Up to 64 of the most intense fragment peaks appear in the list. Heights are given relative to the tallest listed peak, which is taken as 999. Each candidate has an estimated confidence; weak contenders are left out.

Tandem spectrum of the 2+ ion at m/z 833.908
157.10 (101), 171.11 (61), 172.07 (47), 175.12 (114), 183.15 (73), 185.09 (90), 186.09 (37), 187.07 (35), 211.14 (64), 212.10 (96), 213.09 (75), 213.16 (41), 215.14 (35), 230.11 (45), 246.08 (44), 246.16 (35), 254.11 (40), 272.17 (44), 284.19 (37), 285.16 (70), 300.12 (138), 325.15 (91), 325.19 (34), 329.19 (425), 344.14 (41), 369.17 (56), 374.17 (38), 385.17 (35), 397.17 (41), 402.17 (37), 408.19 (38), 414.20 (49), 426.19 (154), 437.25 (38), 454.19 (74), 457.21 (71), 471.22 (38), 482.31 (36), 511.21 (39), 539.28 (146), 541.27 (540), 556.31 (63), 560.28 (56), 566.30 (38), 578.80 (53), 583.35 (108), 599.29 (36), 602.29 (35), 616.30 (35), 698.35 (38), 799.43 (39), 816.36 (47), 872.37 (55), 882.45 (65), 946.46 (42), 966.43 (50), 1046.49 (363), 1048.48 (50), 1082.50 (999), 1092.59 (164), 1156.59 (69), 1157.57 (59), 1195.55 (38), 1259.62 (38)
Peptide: SPDPNPIM[+15.9949]TDTPIPR (0.99)
Modifications: oxidation on M8
Formula: C71H115N19O25S
Calculated mass: 1665.8032 Da
Intensity explained: 16%
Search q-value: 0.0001
Protein: Neogenin (NEO1, Q92859)
Taxon: Homo sapiens
Measured neutral mass: 1665.801 Da
Order not shown by the fragments: S1-P2, P6-I7, T9-D10, P12-I13
Fragment assignments:
157.10 101 a2
171.11 61 ?
172.07 47 ?
175.12 114 y1
183.15 73 ?
185.09 90 b2
186.09 37 ?
187.07 35 ?
211.14 64 ?
212.10 96 ?
213.09 75 ?
213.16 41 ?
215.14 35 ?
230.11 45 ?
246.08 44 ?
246.16 35 ?
254.11 40 ?
272.17 44 y2
284.19 37 ?
285.16 70 ?
300.12 138 b3
325.15 91 ?
325.19 34 ?
329.19 425 ?
344.14 41 ?
369.17 56 a4
374.17 38 ?
385.17 35 ?
397.17 41 b4
402.17 37 ?
408.19 38 ?
414.20 49 ?
426.19 154 ?
437.25 38 ?
454.19 74 ?
457.21 71 ?
471.22 38 ?
482.31 36 y4
511.21 39 b5
539.28 146 ?
541.27 540 ?
556.31 63 ?
560.28 56 ?
566.30 38 ?
578.80 53 y10^2
583.35 108 y5
599.29 36 ?
602.29 35 ?
616.30 35 ?
698.35 38 ?
799.43 39 y7
816.36 47 ?
872.37 55 ?
882.45 65 ?
946.46 42 y8
966.43 50 ?
1046.49 363 ?
1048.48 50 ?
1082.50 999 ?
1092.59 164 ?
1156.59 69 y10
1157.57 59 ?
1195.55 38 ?
1259.62 38 ?

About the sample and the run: Sampled organism(s): Homo sapiens. Enzyme used for proteolysis: trypsin. Spectrometer: Q Exactive HF. These are deconvoluted peaks, so an ion of higher charge, the precursor included, can appear at its 1+ m/z.